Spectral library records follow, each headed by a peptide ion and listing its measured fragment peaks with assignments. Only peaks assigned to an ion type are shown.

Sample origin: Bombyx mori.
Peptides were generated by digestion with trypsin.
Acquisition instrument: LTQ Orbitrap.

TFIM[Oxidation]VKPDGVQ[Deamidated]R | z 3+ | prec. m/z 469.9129
[
    m/z 672.327: 0.072 "y6"
    m/z 654.344: 0.036 "y11++ M+1"
    m/z 653.845: 0.028 "y11++"
    m/z 608.308: 0.044 "b5"
    m/z 580.308: 1.000 "y10++"
    m/z 571.305: 0.023 "y10-H2O++"
    m/z 548.307: 0.042 "y10-CH4SO++"
    m/z 523.766: 0.194 "y9++"
    m/z 436.565: 0.031 "y11+++ M+1"
    m/z 436.228: 0.020 "y11+++"
    m/z 387.208: 0.142 "y10+++"
    m/z 336.667: 0.057 "y6++"
    m/z 249.123: 0.035 "b2"
    m/z 221.128: 0.275 "a2"
]
How sure: 90%